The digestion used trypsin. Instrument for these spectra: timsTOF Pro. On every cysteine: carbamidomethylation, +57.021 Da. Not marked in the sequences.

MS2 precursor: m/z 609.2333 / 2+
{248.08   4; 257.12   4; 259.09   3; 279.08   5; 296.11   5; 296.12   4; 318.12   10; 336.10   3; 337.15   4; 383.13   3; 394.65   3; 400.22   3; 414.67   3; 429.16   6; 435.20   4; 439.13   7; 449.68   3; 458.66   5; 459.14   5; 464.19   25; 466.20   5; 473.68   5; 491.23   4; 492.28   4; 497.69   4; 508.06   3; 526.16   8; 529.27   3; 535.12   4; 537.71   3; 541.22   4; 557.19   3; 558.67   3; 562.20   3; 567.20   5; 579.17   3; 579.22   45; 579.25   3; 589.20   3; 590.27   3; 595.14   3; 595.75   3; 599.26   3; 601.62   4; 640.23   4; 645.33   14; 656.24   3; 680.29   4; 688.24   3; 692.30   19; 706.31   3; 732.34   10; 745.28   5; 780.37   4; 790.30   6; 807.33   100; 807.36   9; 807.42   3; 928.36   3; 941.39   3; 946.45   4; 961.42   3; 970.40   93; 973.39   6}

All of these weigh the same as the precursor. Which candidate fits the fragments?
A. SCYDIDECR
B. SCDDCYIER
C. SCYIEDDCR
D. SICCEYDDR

Final answer: A, SCYDIDECR.

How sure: near certain
Marked peaks: [(464.19, "y3"), (579.22, "y4"), (692.30, "y5"), (807.33, "y6"), (970.40, "y7"), (526.16, "b4"), (318.12, "y2-NH3"), (562.20, "y4-NH3"), (790.30, "y6-NH3"), (383.13, "a3"), (439.13, "internal-CYD")]